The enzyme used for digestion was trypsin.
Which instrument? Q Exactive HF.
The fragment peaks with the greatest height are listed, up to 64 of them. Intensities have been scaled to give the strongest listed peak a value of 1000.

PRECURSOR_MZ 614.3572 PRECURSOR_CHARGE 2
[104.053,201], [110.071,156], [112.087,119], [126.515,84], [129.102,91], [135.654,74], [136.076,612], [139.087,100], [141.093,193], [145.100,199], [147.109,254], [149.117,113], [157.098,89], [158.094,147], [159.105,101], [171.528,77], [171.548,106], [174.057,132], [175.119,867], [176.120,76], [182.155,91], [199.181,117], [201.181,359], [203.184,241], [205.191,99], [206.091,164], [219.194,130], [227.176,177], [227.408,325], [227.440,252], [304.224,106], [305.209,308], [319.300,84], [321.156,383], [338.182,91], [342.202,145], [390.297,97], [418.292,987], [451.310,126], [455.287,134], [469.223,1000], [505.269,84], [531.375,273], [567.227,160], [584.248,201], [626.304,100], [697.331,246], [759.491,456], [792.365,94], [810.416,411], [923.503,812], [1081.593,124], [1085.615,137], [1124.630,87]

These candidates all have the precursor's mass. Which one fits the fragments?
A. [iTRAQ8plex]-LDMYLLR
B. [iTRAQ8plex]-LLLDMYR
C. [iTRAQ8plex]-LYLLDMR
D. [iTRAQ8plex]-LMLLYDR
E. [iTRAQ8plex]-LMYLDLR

B, [iTRAQ8plex]-LLLDMYR. How many b and y ions does each candidate match? 3 for A, 9 for B, 3 for C, 3 for D and 3 for E.

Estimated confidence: very high
Peak assignments: {"104.053": "Imm-M", "112.087": "Imm-R-17", "136.076": "Imm-Y", "158.094": "y1-17", "175.119": "y1", "199.181": "internal LL-28", "227.176": "internal LL", "321.156": "y2-17", "338.182": "y2", "342.202": "internal LLD", "390.297": "a1", "418.292": "b1", "469.223": "y3", "531.375": "b2", "567.227": "y4-17", "584.248": "y4", "697.331": "y5", "759.491": "b4", "810.416": "y6"}